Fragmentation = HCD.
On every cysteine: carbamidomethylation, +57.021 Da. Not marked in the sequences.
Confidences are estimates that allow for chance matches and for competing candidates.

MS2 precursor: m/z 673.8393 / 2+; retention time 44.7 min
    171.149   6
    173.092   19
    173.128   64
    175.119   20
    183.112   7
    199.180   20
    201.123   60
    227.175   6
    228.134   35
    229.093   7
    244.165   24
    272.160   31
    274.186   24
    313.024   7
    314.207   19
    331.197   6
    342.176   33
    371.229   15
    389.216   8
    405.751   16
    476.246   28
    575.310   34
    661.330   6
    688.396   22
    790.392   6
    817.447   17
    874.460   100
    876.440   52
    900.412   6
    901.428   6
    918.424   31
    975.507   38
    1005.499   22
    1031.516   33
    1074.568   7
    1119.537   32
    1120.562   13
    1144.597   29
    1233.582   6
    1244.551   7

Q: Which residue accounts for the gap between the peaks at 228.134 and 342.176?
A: Gap 114.042: asparagine (N), residue mass 114.043.

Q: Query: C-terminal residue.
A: Arginine (R)

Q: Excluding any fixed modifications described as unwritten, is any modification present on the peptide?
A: The answer is no.

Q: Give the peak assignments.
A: 175.12 is y1, 228.13 is b2, 342.18 is b3, 389.22 is y3, 476.25 is y4, 575.31 is y5, 688.40 is y6, 817.45 is y7, 874.46 is y8, 1005.50 is y9, 1119.54 is y10, 1233.58 is y11

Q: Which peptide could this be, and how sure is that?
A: INNMGELVSVDR
Probability correct: 0.99

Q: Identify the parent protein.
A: Leucine-rich repeat neuronal protein 1 (LRRN1, Q6UXK5), residues 294 to 305.

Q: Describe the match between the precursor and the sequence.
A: We calculate m/z 673.8403, so the error is -1.4 ppm.